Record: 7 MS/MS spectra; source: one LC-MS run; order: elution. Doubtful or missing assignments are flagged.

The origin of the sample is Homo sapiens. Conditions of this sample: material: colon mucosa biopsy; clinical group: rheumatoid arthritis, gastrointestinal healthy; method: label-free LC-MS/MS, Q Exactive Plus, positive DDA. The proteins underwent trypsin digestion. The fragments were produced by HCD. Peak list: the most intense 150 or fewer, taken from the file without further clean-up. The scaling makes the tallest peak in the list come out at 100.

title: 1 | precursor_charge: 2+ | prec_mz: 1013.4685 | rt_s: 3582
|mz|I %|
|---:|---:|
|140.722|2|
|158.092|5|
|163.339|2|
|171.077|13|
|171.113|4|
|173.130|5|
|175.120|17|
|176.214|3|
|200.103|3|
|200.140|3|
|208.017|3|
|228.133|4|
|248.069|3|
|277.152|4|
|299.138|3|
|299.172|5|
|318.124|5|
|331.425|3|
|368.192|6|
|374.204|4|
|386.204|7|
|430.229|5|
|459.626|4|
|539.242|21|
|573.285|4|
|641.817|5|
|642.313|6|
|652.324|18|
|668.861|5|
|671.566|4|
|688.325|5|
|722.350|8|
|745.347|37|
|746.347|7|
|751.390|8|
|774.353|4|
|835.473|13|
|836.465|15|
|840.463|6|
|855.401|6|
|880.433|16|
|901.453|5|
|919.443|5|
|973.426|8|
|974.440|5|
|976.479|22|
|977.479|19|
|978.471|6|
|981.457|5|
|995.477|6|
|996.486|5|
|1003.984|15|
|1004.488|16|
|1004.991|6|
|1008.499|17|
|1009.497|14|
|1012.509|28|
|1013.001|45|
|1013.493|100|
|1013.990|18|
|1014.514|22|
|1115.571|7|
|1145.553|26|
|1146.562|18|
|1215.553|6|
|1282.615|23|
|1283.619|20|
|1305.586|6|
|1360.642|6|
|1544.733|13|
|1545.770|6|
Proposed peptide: VAQSIEDHHQEVIGFC[Carbamidomethyl]R with an M+1 precursor
Probability correct: 90%
Competing matches: none close
Monoisotopic mass: 2023.9534 Da
Precursor neutral mass: 2024.922 Da (M+1 peak)
Residues whose order the peaks leave open: V1-A2, I5-D7, G14-C16
Annotation:
1145.553	b10
1282.615	y10
539.242	y4
1283.619	y10 isotope
1146.562	b10 isotope
652.324	y5
1008.499	y8
175.120	y1
880.433	b8
1004.488	p-18^2 isotope
1003.984	p-18^2
1009.497	y8 isotope
751.390	y6
386.204	b4
642.313	y10^2 isotope
1004.991	p-18^2 2nd isotope
368.192	b4-18
855.401	y14-17^2
641.817	y10^2
158.092	y1-17
318.124	y2-17
299.172	b3
573.285	y9^2
171.113	b2
200.103	AQ internal

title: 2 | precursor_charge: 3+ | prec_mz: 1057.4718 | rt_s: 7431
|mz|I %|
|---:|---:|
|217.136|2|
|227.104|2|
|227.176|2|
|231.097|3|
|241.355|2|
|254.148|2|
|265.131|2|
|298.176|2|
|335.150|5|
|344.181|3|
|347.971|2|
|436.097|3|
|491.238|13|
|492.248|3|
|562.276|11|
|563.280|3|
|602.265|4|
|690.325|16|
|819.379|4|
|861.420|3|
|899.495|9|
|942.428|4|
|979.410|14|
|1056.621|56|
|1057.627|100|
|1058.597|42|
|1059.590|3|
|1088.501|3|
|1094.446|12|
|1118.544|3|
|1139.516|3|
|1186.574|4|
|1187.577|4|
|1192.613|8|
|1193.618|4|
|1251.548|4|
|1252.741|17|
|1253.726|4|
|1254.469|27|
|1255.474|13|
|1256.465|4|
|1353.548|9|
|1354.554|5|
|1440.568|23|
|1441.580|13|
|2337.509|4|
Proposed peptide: LMDNQNKDQVTTLEVSVC[Carbamidomethyl]DC[Carbamidomethyl]EGAAGVC[Carbamidomethyl]R with an M+1 precursor
Probability correct: 85%
Competing matches: none close
Monoisotopic mass: 3168.3944 Da
Precursor neutral mass: 3169.394 Da (M+1 peak)
Residues whose order the peaks leave open: L1-Q5, N6-V10, T11-V15, G22-A23, G25-V26, C27-R28
Annotation:
1254.469	y11
1440.568	y13
690.325	y7
979.410	y9
1441.580	y13 isotope
491.238	y4
1255.474	y11 isotope
1094.446	y10
562.276	y5
1353.548	y12
335.150	y2
1354.554	y12 isotope
819.379	y8
1187.577	b10 isotope
602.265	b5
1186.574	b10
563.280	y5 isotope
344.181	TLE internal
436.097	C[Carbamidomethyl]DC[Carbamidomethyl] internal
217.136	a2

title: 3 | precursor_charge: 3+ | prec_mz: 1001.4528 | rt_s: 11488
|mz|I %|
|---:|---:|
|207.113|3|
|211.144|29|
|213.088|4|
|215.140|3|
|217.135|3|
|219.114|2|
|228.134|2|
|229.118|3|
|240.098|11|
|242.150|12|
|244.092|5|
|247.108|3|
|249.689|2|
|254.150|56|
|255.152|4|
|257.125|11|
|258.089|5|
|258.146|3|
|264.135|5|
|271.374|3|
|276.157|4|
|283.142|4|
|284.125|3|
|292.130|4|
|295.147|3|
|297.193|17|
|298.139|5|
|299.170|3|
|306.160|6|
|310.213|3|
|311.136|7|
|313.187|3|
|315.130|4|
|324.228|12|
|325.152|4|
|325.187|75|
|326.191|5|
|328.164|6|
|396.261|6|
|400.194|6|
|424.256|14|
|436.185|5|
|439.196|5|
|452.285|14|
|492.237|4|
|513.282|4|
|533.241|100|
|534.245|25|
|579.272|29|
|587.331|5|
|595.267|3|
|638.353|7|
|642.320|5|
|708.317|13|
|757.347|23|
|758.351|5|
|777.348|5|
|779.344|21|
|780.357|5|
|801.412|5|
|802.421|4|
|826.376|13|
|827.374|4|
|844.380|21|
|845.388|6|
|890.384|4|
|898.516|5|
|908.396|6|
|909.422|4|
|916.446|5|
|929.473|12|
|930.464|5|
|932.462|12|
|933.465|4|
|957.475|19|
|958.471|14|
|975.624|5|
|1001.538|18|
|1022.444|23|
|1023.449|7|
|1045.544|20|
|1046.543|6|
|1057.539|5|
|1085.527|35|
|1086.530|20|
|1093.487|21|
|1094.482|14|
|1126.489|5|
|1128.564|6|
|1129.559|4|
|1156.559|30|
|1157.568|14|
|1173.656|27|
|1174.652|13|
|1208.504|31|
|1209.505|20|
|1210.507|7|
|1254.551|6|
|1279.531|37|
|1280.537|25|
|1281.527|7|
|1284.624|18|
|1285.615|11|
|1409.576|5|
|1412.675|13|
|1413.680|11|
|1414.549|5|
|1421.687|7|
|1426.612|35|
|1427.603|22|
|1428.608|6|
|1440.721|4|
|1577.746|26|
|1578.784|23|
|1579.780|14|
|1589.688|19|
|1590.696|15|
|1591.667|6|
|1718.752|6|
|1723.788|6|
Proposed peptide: RQDLEDSLQAQQYFADANEAESWMR with an M+1 precursor
Probability correct: 90%
Competing matches: none close
Monoisotopic mass: 3000.3308 Da
Precursor neutral mass: 3001.337 Da (M+1 peak)
Residues whose order the peaks leave open: R1-D3, M24-R25
Annotation:
1279.531	y11
1085.527	b9
1426.612	y12
1208.504	y10
1156.559	b10
579.272	y4
1280.537	y11 isotope
757.347	b6
1022.444	y8
1427.603	y12 isotope
1093.487	y9
844.380	b7
779.344	y6
1209.505	y10 isotope
1086.530	b9 isotope
957.475	b8
1589.688	y13
1284.624	b11
1590.696	y13 isotope
1094.482	y9 isotope
958.471	b8 isotope
1157.568	b10 isotope
826.376	b7-18
1412.675	b12
708.317	y5
929.473	a8
1413.680	b12 isotope
1210.507	y10 2nd isotope
1023.449	y8 isotope
845.388	b7 isotope
328.164	QAQ internal
1128.564	a10
1428.608	y12 2nd isotope
908.396	y7
400.194	b3
306.160	y2
439.196	QYF internal
642.320	b5
1409.576	y12-17
758.351	b6 isotope
492.237	y3
315.130	ANE internal
827.374	b7-18 isotope
1129.559	a10 isotope
890.384	y7-18
513.282	b4
313.187	LQA internal

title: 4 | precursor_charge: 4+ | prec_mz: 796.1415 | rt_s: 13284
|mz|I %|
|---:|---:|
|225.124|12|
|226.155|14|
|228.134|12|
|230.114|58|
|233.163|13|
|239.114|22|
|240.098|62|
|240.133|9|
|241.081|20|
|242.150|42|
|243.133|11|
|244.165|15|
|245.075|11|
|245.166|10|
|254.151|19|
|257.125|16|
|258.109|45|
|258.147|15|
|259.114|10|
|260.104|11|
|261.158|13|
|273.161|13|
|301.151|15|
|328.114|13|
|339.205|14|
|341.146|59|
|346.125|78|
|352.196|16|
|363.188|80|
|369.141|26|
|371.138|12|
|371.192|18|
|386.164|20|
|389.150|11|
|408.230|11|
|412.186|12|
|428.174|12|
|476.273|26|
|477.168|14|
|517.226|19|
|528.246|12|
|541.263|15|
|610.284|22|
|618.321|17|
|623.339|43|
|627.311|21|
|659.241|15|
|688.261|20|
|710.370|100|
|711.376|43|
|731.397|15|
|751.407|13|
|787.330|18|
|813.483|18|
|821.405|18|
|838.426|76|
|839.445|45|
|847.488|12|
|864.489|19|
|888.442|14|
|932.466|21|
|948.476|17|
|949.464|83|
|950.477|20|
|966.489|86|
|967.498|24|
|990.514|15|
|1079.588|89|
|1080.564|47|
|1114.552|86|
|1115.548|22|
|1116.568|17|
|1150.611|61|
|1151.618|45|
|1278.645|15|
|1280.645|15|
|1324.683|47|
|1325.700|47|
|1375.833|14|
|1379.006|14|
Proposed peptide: SEEMQTVQQEQLLQETQALQQSFLSEK with an M+1 precursor
Probability correct: 90%
Competing matches: none close
Monoisotopic mass: 3179.5292 Da
Precursor neutral mass: 3180.537 Da (M+1 peak)
Residues whose order the peaks leave open: S1-E3, Q5-Q17, S25-K27
Annotation:
710.370	y6
1079.588	y9
966.489	y8
949.464	y8-17
363.188	y3
346.125	b3
838.426	y7
240.098	QE-18 internal
1150.611	y10
230.114	QT internal
1151.618	y10 isotope
258.109	QE internal
623.339	y5
711.376	y6 isotope
242.150	QL internal
476.273	y4
967.498	y8 isotope
688.261	b6-18
386.164	QQE internal
787.330	b7-18
371.192	EQL internal
821.405	y7-17
948.476	y8-18
257.125	QQ internal
301.151	TQA internal
258.147	y2-18
477.168	b4
261.158	FL internal
328.114	b3-18
233.163	FL-28 internal
228.134	VQ internal
371.138	EMQ-18 internal
389.150	EMQ internal
260.104	MQ internal
259.114	QE internal isotope

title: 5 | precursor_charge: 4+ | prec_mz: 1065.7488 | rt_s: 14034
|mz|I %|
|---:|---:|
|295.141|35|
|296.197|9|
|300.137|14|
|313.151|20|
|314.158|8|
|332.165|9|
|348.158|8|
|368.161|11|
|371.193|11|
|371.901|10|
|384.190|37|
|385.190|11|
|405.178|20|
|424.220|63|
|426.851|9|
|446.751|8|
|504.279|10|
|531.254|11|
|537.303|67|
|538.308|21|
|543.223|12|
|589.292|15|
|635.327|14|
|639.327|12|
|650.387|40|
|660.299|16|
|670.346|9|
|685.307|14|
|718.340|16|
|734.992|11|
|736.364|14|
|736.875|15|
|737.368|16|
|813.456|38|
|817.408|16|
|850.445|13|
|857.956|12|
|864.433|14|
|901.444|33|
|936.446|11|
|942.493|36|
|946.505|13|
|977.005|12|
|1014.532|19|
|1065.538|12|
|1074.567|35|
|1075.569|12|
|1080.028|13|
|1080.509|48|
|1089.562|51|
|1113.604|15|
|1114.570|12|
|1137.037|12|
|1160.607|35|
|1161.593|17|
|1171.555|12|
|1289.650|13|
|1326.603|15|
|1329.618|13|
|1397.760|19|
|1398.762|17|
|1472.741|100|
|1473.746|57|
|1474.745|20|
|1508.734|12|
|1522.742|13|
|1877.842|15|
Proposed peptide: MLSLAEQQLVDC[Carbamidomethyl]AQDFNNHGC[Carbamidomethyl]QGGLPSQAFEYILYNK with an M+1 precursor
Probability correct: 85%
Competing matches: none close
Monoisotopic mass: 4257.9558 Da
Precursor neutral mass: 4258.966 Da (M+1 peak)
Residues whose order the peaks leave open: M1-S3, L4-Q8, D11-Q22, G23-L25, P26-Q28, Y35-K37
Annotation:
1472.741	y12
537.303	y4
424.220	y3
1473.746	y12 isotope
1089.562	y8
650.387	y5
813.456	y6
384.190	PSQA internal
942.493	y7
295.141	PSQ-18 internal
1160.607	y9
901.444	b8
538.308	y4 isotope
313.151	PSQ internal
1474.745	y12 2nd isotope
1014.532	b9
660.299	PSQAFE internal
1113.604	b10
736.875	y12^2
850.445	y15^2
385.190	PSQA internal isotope
531.254	PSQAF internal
504.279	ILYN internal
332.165	b3
348.158	AFE internal
314.158	PSQ internal isotope

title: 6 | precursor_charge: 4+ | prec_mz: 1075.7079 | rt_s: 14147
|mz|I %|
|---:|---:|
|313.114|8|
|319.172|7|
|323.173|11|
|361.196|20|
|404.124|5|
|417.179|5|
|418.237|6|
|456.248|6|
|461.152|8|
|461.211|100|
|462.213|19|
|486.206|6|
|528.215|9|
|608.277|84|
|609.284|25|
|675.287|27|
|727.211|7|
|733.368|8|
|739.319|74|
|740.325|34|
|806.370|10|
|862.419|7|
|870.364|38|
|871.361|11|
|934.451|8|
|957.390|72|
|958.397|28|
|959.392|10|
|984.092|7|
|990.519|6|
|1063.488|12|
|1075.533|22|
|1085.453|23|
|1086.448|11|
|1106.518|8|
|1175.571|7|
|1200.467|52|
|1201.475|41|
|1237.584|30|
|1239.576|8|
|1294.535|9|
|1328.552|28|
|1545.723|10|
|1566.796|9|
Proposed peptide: EGVMEFLLANHPLDC[Carbamidomethyl]PIC[Carbamidomethyl]DQGGEC[Carbamidomethyl]DLQDQSMMFGNDR with an M+1 precursor
Probability correct: 85%
Competing matches: none close
Monoisotopic mass: 4297.7942 Da
Precursor neutral mass: 4298.802 Da (M+1 peak)
Residues whose order the peaks leave open: E1-M4, E5-L7, L8-D19, Q20-L26, G34-R37
Annotation:
461.211	y4
608.277	y5
739.319	y6
957.390	y8
1200.467	y10
1201.475	y10 isotope
870.364	y7
740.325	y6 isotope
1328.552	y11
958.397	y8 isotope
675.287	b6-18
609.284	y5 isotope
1085.453	y9
462.213	y4 isotope
871.361	y7 isotope
1086.448	y9 isotope
959.392	y8 2nd isotope
806.370	b7
528.215	b5-18
1106.518	b19^2
417.179	b4
404.124	C[Carbamidomethyl]DQ internal

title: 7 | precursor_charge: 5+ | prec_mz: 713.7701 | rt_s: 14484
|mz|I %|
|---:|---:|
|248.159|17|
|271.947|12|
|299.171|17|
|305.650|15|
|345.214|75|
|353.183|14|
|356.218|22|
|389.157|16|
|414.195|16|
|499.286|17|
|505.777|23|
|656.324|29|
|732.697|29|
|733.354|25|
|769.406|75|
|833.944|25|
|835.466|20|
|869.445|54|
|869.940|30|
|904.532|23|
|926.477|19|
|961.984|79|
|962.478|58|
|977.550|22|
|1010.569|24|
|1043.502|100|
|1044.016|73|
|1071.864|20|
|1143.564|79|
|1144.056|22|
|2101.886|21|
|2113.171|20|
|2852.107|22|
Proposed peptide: LEIGQDLIQVAVAQYADTVRPEFYFNTHPTK with an M+1 precursor
Probability correct: 70%
Competing matches: LEIGQDLIQVAVAQ[Deamidated]YADTVRPEFYFNTHPTK (confidence 15%)
Precursor neutral mass: 3563.814 Da (M+1 peak)
Annotation for the first candidate:
1043.502	y17^2
961.984	y16^2
769.406	b7
345.214	y3
962.478	y16^2 isotope
656.324	b6
1010.569	b9
356.218	b3
299.171	IGQ internal
248.159	y2
414.195	IGQD internal